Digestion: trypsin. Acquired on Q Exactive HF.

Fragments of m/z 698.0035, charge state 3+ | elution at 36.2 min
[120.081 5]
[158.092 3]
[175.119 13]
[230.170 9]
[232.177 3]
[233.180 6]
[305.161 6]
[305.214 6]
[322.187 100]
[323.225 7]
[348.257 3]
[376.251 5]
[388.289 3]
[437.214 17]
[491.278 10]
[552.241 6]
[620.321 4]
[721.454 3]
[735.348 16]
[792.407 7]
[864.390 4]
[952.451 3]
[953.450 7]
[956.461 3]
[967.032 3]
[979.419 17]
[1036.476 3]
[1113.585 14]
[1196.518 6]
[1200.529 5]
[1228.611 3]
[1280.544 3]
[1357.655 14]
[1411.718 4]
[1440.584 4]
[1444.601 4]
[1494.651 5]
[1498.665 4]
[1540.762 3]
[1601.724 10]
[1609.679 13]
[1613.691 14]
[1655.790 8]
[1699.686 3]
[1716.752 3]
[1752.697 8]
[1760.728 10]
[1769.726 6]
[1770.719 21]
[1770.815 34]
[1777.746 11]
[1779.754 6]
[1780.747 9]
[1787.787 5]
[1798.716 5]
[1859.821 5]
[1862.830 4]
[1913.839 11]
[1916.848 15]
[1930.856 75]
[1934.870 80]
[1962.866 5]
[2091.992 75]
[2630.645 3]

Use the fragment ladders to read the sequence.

Converting the precursor at m/z 698.0035 (3+) to neutral mass gives 2090.989 Da.

Reading the y ions from the C-terminus, with water plus a proton (19.018) as the start:
y1 175.119: +156.101 = R
y2 322.187: +147.068 = F
y3 437.214: +115.027 = D
y4 552.241: +115.027 = D
y6 1113.585: +561.344 = possibly E + K(+304.21)
y7 1228.611: +115.026 = D
y8 1357.655: +129.044 = E
y10 1601.724: +244.069 = possibly D + E, or M(+15.99) + P
y11 1716.752: +115.028 = D
How far from the last y ion to MH+? 375.24 = A with the terminal +304.21

Take a proton (1.007) as the start and read the b series from the N-terminus:
b1 376.251: +375.244 = A with the terminal +304.21
b2 491.278: +115.027 = D
b3 620.321: +129.043 = E
b4 735.348: +115.027 = D
b5 864.390: +129.042 = E
b6 979.419: +115.029 = D
b7 1411.718: +432.299 = K(+304.21)
b8 1540.762: +129.044 = E
b9 1655.790: +115.028 = D
b10 1770.815: +115.025 = D
Step from the last b ion to MH+ less water: 303.17 = possibly F + R

The peptide [+304.2071]-ADEDEDK[+304.2071]EDDFR is the match, with a theoretical mass of 2090.989 Da.

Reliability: 99%
Peak identities:
175.119 → y1
322.187 → y2
437.214 → y3
552.241 → y4
1113.585 → y6
1228.611 → y7
1357.655 → y8
1601.724 → y10
1716.752 → y11
376.251 → b1
491.278 → b2
620.321 → b3
735.348 → b4
864.390 → b5
979.419 → b6
1411.718 → b7
1540.762 → b8
1655.790 → b9
1770.815 → b10
158.092 → y1-NH3
305.161 → y2-NH3
348.257 → a1
2091.992 → parent
792.407 → internal-DEDK[+304.2071]
120.081 → imm. F
305.214 → whole tag